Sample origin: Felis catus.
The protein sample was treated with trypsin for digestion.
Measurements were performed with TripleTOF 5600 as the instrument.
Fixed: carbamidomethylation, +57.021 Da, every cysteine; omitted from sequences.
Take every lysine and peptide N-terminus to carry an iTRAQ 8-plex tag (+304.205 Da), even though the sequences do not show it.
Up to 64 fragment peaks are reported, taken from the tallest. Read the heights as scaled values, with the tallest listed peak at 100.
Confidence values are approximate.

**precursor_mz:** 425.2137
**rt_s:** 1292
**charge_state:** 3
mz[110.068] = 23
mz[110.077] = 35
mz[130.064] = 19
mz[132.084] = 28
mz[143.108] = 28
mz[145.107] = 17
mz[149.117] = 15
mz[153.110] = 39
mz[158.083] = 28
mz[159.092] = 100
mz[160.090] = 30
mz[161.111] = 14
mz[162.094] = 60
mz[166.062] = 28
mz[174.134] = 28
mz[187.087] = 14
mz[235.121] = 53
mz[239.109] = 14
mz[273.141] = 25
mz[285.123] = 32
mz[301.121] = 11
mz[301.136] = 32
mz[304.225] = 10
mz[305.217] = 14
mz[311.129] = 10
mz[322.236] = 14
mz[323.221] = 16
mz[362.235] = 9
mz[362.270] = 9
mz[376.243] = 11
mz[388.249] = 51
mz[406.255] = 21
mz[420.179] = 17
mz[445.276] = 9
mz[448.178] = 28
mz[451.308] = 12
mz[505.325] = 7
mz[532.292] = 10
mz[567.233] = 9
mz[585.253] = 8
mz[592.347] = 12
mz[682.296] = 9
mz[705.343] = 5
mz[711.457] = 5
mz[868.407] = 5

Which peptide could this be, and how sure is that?
TWPHYHE
P(correct): 0.95

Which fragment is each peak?
- immonium W, 159.092
- y2, 285.123
- y3, 448.178
- b1, 406.255
- b2, 592.347
- y4-H2O, 567.233
- y5, 682.296